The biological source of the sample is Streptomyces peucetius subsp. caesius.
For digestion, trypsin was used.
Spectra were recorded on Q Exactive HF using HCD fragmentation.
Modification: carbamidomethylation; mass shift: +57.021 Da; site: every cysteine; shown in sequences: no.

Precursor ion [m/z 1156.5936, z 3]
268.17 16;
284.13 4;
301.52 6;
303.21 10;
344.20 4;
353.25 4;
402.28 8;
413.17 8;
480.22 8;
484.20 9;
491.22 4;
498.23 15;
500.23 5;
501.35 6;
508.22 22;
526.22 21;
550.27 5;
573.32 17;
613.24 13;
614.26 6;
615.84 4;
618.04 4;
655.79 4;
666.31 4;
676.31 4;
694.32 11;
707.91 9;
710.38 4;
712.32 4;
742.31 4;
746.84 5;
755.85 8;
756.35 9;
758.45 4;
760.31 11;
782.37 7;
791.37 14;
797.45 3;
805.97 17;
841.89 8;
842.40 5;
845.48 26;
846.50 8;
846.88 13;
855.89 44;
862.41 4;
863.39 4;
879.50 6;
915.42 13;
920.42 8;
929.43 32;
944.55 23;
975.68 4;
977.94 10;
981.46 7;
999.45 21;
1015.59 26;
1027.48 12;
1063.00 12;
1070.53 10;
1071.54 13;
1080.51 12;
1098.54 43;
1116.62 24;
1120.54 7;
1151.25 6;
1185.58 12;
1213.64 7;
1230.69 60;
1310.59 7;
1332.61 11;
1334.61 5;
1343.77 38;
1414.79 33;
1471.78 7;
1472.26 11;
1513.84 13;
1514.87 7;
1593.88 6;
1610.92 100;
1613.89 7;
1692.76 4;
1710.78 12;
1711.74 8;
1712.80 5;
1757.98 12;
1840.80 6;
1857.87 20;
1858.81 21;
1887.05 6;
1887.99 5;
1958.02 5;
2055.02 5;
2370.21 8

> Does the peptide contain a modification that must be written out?
No, none to report.

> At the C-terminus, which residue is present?
Arginine, written R.

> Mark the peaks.
303.21: y2
402.28: y3
501.35: y4
758.45: y6
845.48: y7
944.55: y8
1015.59: y9
1116.62: y10
1230.69: y11
615.84: y11(2+)
1343.77: y12
1414.79: y13
707.91: y13(2+)
1513.84: y14
1610.92: y15
805.97: y15(2+)
1757.98: y16
879.50: y16(2+)
1887.05: y17
2370.21: y22
1471.78: y28(2+)
526.22: b5
694.32: b7
791.37: b8
862.41: b9
999.45: b10
500.23: b10(2+)
1098.54: b11
1310.59: b13
755.85: b15(2+)
1710.78: b17
855.89: b17(2+)
1857.87: b18
929.43: b18(2+)
977.94: b19(2+)
1027.48: b20(2+)
1063.00: b21(2+)
1213.64: y11-NH3
1593.88: y15-NH3
797.45: y15-NH3(2+)
284.13: b3-H2O
508.22: b5-H2O
676.31: b7-H2O
981.46: b10-H2O
491.22: b10-H2O(2+)
1080.51: b11-H2O
746.84: b15-H2O(2+)
782.37: b16-H2O(2+)
1692.76: b17-H2O
846.88: b17-H2O(2+)
920.42: b18-H2O(2+)
498.23: a5
1070.53: a11
268.17: int(PVA)
344.20: int(FPV)
413.17: int(PDAE)
484.20: int(PDAEA)
573.32: int(PAPAHV)
613.24: int(PDAEAE)
756.35: b15(2+)+i
1071.54: a11+i

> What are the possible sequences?
  EATSHPAPAHVPDAEAEFPVAINTAVSQEVVKR (prob. 99%)

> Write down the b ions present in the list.
b5, b7, b8, b9, b10, b11, b13, b15, b17, b18, b19, b20 and b21.

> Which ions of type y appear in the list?
y2, y3, y4, y6, y7, y8, y9, y10, y11, y12, y13, y14, y15, y16, y17, y22 and y28.

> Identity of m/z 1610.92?
m/z: 1610.92 | Ion: y15 | Description: the last 15 residues (PVAINTAVSQEVVKR), charge 1+

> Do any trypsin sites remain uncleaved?
After K32; 1 in total.